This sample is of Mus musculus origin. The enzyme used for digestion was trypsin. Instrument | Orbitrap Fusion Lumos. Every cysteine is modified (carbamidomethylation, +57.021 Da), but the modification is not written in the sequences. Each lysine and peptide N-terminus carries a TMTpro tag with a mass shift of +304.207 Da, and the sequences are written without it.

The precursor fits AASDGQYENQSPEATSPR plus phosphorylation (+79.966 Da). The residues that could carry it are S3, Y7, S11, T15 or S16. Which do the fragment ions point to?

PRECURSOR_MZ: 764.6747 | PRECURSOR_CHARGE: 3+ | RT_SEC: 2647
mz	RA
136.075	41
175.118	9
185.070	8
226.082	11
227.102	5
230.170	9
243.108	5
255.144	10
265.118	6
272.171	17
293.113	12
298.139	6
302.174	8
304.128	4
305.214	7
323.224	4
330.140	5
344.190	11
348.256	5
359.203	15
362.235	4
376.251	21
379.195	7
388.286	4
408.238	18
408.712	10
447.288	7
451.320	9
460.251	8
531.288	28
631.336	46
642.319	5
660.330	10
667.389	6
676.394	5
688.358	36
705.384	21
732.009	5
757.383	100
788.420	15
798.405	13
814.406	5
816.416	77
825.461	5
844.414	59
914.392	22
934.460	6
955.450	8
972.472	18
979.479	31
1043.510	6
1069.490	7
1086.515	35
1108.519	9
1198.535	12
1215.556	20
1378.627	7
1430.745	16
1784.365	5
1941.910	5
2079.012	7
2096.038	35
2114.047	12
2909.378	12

Site = S3; peptide = AAS(ph)DGQYENQSPEATSPR. The modification must be on S3, not on Y7, to fit b6 at 914.392 and y12 at 1378.627. There is a fit between y8 at 844.414, b6 at 914.392 and y10 at 1086.515 and S3, and none between y8 at 844.414, b6 at 914.392 and y10 at 1086.515 and S11. Agreement with y7 at 757.383, y8 at 844.414 and y10 at 1086.515 is found for S3 but not for T15.

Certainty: 0.99
Fragment ions:
175.118	y1 +R
272.171	y2 +P
359.203	y3 +S
460.251	y4 +T
531.288	y5 +A
660.330	y6 +E
757.383	y7 +P
379.195	y7(2+)
844.414	y8 +S
972.472	y9 +Q
1086.515	y10 +N
1215.556	y11 +E
1378.627	y12 +Y
376.251	b1 +A
447.288	b2 +A
914.392	b6
255.144	y2-NH3
642.319	y6-H2O
955.450	y9-NH3
1069.490	y10-NH3
1198.535	y11-NH3
631.336	b4-H3PO4
688.358	b5-H3PO4
816.416	b6-H3PO4
979.479	b7-H3PO4
1108.519	b8-H3PO4
348.256	a1
732.009	prec-H3PO4(3+)
227.102	int. PE
243.108	int. NQ
265.118	int. YE-CO
293.113	int. YE
298.139	int. PEA
330.140	int. NQS
136.075	immonium Y
305.214	intact tag